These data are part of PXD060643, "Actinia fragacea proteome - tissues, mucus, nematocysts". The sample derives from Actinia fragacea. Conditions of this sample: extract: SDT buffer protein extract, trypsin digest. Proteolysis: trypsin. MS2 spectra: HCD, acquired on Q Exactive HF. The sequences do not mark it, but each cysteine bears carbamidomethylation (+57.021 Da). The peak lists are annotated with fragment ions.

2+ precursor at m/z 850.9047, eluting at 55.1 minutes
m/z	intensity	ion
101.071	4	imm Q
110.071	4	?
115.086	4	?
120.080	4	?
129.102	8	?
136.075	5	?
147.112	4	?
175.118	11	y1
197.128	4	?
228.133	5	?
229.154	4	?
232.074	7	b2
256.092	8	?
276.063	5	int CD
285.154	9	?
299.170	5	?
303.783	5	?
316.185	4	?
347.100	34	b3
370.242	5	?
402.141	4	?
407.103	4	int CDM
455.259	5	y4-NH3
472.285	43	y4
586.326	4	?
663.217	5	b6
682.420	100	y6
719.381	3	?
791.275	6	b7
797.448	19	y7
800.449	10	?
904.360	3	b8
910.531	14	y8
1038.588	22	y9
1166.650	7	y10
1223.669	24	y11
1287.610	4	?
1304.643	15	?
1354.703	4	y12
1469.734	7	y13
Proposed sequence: ACDMGQQLDPLPSLR
Probability: 99%
Could also be: none
Modified residues: only the fixed ones; Molecular formula: C70H117N21O24S2; Monoisotopic mass: 1699.8022 Da; Precursor mass error: -4.3 ppm; Protein match: Coiled-coil domain-containing protein 105-like (LOC116303234, A0A6P8IQ85); Location: 33-47; Precursor neutral mass: 1699.795 Da; Stretches of unproven order: A1-C2, P10-L11, P12-L14